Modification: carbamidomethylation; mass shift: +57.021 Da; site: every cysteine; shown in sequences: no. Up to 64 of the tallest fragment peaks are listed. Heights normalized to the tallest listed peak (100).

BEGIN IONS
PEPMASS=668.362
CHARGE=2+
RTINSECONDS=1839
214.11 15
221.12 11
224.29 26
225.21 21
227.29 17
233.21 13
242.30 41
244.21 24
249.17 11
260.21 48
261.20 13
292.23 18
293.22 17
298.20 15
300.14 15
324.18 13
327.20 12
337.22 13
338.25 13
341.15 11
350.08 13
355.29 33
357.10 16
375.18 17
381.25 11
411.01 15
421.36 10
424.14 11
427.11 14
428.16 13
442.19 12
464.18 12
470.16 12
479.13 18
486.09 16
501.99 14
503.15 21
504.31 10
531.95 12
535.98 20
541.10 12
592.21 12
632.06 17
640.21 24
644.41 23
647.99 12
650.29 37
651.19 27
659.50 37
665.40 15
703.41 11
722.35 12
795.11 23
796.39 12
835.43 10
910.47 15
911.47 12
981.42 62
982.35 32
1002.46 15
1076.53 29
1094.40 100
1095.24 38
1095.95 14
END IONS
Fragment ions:
- y2+ +LK, 260.21
- y3+ +D, 375.18
- y4+ +Q, 503.15
- y7+ +DYE, 910.47
- y8+ +A, 981.42
- y9+ +I, 1094.40
- b2+ +KI, 242.30
- b3+ +I, 355.29
- b9+, 1076.53
- b3-H2O+, 337.22
- b3-NH3+, 338.25
- a2+, 214.11
- a3+, 327.20
- precursor-H2O++, 659.50
- y8+ isotope, 982.35
- y9+ isotope, 1095.24
Match: KIIADYEQDLK
Reliability: firm, 99%
Matched intensity: 41% | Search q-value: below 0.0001 | Taxon: Bacillus subtilis | Residues whose order the peaks leave open: K1-I2, D5-E7, L10-K11

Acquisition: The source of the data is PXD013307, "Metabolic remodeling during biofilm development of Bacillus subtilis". Sample from Bacillus subtilis subsp. subtilis NCIB 3610 = ATCC 6051 = DSM 10. Recorded for this sample: strain: NCIB 3610; material: pellicle biofilm cells; time: 32 h. The digestion used trypsin. For these spectra the fragmentation method was HCD. The fragment scans are low resolution (about ±0.5 m/z).